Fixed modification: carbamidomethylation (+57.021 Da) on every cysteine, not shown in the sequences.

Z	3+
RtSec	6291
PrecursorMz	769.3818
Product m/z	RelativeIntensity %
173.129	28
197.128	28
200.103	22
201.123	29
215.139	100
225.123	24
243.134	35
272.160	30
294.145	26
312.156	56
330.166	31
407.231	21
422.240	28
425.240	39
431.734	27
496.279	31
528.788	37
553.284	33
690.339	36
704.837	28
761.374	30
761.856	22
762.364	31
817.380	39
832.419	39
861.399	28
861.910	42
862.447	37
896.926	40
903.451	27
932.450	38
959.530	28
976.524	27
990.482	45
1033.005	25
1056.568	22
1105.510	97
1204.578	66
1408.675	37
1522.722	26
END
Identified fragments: y4 = 422.240 | y5 = 553.284 | y6 = 690.339 | y7 = 761.374 | y8 = 832.419 | y9 = 903.451 | y10 = 990.482 | y11 = 1105.510 | y12 = 1204.578 | y14 = 1408.675 | y14^2 = 704.837 | y15 = 1522.722 | y15^2 = 761.856 | y17^2 = 861.399 | y18^2 = 896.926 | y19^2 = 932.450 | b2 = 243.134 | b3 = 330.166 | y16-NH3^2 = 817.380 | b2-H2O = 225.123 | b3-H2O = 312.156 | b4-H2O = 425.240 | b5-H2O = 496.279 | a2 = 215.139 | internal-LS-CO = 173.129 | internal-AQ = 200.103 | internal-LS = 201.123 | internal-SLA = 272.160 | y15^2 13C = 762.364
Possible identities:
1. ELSLAAAQNGFVDSAAAHMGAFK	0.99
Modifications: none | Monoisotopic mass: 2305.1161 Da | Precursor mass error: +3.2 ppm | Intensity explained: 78% | Protein: Zinc finger protein ZIC 2 (ZIC2, O95409) | Location: 39-61 | Precursor neutral mass: 2305.124 Da | Residues the ladder does not order: E1-L2, A7-Q8, G10-F11, G20-K23

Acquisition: organism=Homo sapiens. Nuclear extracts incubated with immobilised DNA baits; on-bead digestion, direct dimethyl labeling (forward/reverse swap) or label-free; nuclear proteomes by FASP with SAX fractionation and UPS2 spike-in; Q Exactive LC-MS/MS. Protease for the digest: trypsin. How were the ions fragmented? By HCD.